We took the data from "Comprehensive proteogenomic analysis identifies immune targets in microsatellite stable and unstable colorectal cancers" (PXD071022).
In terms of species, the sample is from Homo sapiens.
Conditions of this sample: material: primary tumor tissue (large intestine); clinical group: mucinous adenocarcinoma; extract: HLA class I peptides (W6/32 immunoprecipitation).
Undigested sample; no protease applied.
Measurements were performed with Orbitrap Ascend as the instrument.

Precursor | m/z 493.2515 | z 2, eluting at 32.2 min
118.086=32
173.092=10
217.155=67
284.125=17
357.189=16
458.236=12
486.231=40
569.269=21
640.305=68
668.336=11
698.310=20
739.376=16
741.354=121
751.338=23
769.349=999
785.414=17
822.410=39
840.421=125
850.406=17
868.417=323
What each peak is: 118.086 [y1+ +V], 217.155 [y2+ +V], 785.414 [y7+], 357.189 [b3+ +AER], 486.231 [b4+ +E], 640.305 [b6+ +PG], 769.349 [b7+ +E], 868.417 [b8+ +V], 751.338 [b7-H2O+], 850.406 [b8-H2O+], 173.092 [a2+], 458.236 [a4+], 741.354 [a7+], 840.421 [a8+], 284.125 [int EPG]
Putative peptide: AEREPGEVV (0.99)
PTMs: none
Formula: C41H68N12O16
Error: +0.8 ppm
Matched intensity: 95%
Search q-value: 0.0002
Source protein: Spindlin-1 (SPIN1, Q9Y657)
Organism: Homo sapiens
Order taken from the database: A1-E2, P5-G6